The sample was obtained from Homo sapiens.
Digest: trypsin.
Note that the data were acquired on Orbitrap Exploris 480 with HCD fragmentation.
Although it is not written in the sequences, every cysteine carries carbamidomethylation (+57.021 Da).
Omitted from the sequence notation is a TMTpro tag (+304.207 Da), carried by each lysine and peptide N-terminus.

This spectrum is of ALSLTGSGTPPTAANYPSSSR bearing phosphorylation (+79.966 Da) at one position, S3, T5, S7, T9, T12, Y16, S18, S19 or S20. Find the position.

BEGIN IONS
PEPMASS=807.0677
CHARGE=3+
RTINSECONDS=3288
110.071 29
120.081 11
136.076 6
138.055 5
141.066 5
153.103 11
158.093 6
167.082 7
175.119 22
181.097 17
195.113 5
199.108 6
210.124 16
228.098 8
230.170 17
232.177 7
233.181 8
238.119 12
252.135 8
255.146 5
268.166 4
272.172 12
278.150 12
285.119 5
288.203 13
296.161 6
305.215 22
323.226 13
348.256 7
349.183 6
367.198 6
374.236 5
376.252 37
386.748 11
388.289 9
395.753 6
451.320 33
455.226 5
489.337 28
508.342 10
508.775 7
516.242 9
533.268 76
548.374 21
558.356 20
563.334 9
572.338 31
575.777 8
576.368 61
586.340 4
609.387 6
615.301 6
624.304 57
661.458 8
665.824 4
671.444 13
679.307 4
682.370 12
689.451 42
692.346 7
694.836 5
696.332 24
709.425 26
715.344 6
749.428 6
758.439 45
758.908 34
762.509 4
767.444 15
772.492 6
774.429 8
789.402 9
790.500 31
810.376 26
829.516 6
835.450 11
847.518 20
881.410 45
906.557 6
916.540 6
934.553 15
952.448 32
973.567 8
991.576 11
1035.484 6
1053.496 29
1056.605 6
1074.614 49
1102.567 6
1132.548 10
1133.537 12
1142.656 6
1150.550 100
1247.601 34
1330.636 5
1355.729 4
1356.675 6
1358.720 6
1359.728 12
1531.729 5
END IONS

b7 at 934.553 and b8 at 991.576 can be matched with the modification on T9, but not with it on S7. T9, not T12, is consistent with y12++ at 624.304, y11 at 1150.550 and y12 at 1247.601. What is seen for b5 at 790.500, b6 at 847.518 and b7 at 934.553 fits T9 and does not fit T5. Answer: T9 (ALSLTGSGT[+79.9663]PPTAANYPSSSR).

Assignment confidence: confident
Identified fragments: 136.08 [immonium Y], 158.09 [y1-NH3], 175.12 [y1], 181.10 [PT-H2O internal], 195.11 [PP internal], 199.11 [PT internal], 278.15 [PPT-H2O internal], 296.16 [PPT internal], 305.22 [intact tag], 348.26 [a1], 349.18 [y3], 367.20 [PPTA internal], 376.25 [b1], 455.23 [PTAAN internal], 489.34 [b2], 516.24 [y5-NH3], 533.27 [y5], 548.37 [a3], 558.36 [b3-H2O], 575.78 [y11++], 576.37 [b3], 615.30 [y12-H2O++], 624.30 [y12++], 661.46 [a4], 665.82 [y13-H3PO4++], 671.44 [b4-H2O], 679.31 [y6-NH3], 689.45 [b4], 696.33 [y6], 762.51 [a5], 772.49 [b5-H2O], 790.50 [b5], 810.38 [y7], 829.52 [b6-H2O], 847.52 [b6], 881.41 [y8], 906.56 [a7], 916.54 [b7-H2O], 934.55 [b7], 952.45 [y9], 973.57 [b8-H2O], 991.58 [b8], 1035.48 [y10-H2O], 1053.50 [y10], 1074.61 [b9-H3PO4], 1132.55 [y11-H2O], 1150.55 [y11], 1247.60 [y12], 1330.64 [y13-H3PO4]